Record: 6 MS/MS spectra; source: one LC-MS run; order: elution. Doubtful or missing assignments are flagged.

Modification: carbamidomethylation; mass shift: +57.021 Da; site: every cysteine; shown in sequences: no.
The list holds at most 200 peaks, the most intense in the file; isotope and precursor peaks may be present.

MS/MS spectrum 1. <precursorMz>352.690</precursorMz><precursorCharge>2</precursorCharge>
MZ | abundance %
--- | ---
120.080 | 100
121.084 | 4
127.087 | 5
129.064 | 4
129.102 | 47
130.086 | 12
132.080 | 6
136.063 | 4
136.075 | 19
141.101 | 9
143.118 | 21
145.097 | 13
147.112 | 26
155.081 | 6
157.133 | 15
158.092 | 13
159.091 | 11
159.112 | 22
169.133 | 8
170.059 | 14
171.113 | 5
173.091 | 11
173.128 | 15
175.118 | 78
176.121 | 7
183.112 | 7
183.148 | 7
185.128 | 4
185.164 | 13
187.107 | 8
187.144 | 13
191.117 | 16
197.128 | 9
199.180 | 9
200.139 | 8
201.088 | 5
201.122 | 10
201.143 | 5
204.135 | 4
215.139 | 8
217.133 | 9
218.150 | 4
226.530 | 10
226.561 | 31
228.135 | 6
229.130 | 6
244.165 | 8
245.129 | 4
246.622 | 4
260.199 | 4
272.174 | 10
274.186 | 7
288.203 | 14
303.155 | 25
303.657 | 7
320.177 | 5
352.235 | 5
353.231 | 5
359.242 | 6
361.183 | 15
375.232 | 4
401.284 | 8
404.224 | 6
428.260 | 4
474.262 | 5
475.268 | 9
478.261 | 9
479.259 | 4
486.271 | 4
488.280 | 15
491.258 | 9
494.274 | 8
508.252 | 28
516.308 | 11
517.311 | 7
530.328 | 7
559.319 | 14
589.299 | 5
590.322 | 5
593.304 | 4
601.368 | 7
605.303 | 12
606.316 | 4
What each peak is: -
Candidates, best first: no confident match

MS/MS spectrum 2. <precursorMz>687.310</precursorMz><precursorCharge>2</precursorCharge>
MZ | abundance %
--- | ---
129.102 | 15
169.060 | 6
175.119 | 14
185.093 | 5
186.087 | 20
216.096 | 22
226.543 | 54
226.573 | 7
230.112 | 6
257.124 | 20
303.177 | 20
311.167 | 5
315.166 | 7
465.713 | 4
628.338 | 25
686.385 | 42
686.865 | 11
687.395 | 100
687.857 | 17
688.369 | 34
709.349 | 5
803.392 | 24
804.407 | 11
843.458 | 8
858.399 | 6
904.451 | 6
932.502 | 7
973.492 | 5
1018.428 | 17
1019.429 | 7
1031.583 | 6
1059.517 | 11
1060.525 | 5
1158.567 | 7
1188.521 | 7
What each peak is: 175.12 y1 +R, 303.18 y2 +Q, 628.34 y5 +PID, 858.40 y7 +DD, 1018.43 y8 +C, 1188.52 y10 +AV, 186.09 b2 +GQ, 257.12 b3 +A, 169.06 b2-NH3, 1019.43 y8 iso1
Candidates, best first:
* GQAVCDDPIDQR [firm]

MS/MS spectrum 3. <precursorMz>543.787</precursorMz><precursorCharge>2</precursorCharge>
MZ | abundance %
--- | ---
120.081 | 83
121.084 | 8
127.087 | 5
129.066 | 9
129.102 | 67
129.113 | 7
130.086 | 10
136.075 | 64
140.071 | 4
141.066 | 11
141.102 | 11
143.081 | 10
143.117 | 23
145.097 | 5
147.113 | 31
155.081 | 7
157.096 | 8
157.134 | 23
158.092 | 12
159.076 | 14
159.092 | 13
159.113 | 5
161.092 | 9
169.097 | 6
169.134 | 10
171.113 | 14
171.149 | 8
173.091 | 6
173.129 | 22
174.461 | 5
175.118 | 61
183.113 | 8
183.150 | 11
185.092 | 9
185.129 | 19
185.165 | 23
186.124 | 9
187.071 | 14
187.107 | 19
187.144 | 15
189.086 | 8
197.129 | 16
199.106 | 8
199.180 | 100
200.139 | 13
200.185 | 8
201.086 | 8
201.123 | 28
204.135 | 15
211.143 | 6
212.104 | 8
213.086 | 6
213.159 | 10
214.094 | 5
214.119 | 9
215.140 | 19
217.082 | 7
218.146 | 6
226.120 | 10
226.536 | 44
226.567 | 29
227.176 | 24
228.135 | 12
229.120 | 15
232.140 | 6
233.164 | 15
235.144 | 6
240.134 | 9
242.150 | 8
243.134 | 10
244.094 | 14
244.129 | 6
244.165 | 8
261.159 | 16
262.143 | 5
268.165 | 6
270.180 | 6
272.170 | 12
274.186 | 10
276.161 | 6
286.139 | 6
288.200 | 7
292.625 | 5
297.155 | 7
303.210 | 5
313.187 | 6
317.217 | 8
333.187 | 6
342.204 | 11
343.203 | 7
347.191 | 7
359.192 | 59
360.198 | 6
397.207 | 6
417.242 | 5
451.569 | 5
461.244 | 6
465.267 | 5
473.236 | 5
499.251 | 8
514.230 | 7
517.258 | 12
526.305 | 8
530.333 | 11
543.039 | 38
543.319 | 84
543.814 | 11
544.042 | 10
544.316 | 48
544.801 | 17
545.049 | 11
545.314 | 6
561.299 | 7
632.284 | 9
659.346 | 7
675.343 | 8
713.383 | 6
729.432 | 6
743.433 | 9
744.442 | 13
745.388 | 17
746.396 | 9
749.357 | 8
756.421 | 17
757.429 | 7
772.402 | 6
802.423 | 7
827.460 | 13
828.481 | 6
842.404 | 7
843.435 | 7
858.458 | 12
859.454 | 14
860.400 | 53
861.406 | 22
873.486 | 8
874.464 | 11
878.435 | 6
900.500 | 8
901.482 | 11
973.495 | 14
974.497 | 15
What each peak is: 147.11 y1 +K, 262.14 y2 +D, 359.19 y3 +P, 517.26 y5 +GT, 632.28 y6 +D, 860.40 y8 +DL, 973.50 y9 +I, 227.18 b2 +LI, 342.20 b3 +D, 129.10 y1-H2O, 130.09 y1-NH3, 244.13 y2-H2O, 499.25 y5-H2O, 842.40 y8-H2O, 199.18 a2, 286.14 internal-LDG, 200.19 a2 iso1, 360.20 y3 iso1, 861.41 y8 iso1, 974.50 y9 iso1
Candidates, best first:
* LIDLDGTPDK [tentative]
* LLDLDGTPDK [tentative]
The sequence fits with Ile and with Leu.

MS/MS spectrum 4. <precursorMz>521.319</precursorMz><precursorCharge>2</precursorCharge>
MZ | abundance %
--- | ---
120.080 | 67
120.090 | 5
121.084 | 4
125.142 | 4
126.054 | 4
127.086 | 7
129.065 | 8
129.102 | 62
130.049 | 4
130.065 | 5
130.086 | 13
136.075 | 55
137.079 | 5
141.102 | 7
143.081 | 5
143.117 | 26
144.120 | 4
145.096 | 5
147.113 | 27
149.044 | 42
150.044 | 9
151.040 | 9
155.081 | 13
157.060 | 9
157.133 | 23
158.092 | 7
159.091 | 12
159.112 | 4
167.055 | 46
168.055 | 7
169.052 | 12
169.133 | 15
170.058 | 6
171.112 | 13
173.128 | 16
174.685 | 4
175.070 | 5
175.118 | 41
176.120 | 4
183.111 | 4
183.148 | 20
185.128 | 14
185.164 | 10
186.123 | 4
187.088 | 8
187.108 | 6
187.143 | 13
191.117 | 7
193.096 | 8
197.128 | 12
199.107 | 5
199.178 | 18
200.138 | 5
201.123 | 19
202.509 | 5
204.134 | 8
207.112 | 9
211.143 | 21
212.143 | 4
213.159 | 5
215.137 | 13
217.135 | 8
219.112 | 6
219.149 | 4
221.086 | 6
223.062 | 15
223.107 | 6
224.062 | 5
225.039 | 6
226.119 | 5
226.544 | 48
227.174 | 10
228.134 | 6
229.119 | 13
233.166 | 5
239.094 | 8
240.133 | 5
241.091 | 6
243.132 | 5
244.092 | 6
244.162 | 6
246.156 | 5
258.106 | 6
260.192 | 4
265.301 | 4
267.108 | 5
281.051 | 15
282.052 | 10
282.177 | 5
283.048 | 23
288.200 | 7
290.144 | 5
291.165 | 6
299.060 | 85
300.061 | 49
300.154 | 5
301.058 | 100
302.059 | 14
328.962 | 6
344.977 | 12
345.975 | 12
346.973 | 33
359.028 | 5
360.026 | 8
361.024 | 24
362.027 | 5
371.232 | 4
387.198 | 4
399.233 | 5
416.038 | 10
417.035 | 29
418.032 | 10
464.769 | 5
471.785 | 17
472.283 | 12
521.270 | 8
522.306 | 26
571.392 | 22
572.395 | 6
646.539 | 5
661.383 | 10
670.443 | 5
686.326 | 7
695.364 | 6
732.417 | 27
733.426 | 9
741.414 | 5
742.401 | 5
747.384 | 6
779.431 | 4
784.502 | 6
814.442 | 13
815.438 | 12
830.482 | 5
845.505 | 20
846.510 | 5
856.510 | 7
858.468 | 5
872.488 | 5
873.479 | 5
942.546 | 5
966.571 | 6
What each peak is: 147.11 y1 +K, 204.13 y2 +G, 291.17 y3 +S, 661.38 y7, 732.42 y8 +A, 845.51 y9 +L, 942.55 y10 +P, 471.79 y10++, 197.13 b2 +VP, 129.10 y1-H2O, 130.09 y1-NH3, 186.12 y2-H2O, 187.11 y2-NH3, 169.13 a2, 472.28 y10++ iso1, 733.43 y8 iso1, 846.51 y9 iso1
Candidates, best first:
* VPLASGLLSGK [good]

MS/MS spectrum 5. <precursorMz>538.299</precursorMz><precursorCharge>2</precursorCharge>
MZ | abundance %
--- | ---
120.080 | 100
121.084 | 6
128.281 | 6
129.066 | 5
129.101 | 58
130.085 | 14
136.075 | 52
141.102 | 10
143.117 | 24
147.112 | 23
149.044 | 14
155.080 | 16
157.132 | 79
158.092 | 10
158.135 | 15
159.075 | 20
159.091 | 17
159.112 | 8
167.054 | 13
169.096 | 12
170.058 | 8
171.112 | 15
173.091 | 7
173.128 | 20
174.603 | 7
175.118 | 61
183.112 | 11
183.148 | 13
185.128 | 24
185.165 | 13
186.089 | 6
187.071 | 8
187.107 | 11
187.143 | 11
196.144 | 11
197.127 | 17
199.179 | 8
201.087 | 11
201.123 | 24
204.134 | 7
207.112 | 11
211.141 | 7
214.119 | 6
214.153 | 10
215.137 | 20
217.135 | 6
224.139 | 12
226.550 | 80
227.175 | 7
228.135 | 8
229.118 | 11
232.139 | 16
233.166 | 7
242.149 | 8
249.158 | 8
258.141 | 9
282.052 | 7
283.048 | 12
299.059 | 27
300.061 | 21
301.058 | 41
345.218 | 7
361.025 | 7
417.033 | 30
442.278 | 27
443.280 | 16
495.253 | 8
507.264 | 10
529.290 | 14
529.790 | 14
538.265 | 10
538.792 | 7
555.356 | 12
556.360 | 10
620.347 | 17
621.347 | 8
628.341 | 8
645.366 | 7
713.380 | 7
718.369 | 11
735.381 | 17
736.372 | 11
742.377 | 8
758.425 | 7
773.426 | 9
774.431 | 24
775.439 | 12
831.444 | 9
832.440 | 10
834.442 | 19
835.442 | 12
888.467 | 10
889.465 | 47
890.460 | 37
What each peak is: 175.12 y1 +R, 232.14 y2 +G, 507.26 y4 +QF, 620.35 y5 +I, 735.38 y6 +D, 834.44 y7 +V, 242.15 b2 +QL, 158.09 y1-NH3, 224.14 b2-H2O, 214.15 a2, 529.29 precursor-H2O++, 120.08 imm. F, 121.08 imm. F iso1, 529.79 precursor-H2O++ iso1, 621.35 y5 iso1, 835.44 y7 iso1
Candidates, best first:
* QLVDIQFGR [good]

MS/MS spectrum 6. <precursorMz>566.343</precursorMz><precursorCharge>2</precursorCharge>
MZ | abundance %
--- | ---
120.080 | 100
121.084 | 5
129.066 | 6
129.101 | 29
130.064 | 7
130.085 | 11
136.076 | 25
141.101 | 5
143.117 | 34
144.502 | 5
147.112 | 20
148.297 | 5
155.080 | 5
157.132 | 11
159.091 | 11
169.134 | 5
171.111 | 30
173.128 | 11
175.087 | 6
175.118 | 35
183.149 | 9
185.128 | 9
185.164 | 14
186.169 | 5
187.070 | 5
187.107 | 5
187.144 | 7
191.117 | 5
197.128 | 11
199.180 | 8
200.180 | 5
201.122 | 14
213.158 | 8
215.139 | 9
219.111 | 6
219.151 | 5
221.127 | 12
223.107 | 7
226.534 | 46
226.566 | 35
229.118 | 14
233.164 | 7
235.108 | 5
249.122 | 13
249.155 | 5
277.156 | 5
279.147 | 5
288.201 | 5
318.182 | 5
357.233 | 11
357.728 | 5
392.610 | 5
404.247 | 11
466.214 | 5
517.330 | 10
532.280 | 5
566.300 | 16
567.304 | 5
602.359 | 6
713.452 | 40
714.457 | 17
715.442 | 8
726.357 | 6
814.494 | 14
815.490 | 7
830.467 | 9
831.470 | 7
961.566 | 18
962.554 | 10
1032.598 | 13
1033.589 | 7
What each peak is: -
Candidates, best first: unassigned

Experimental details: Enzyme: trypsin. Acquisition: HCD on Orbitrap Exploris 480.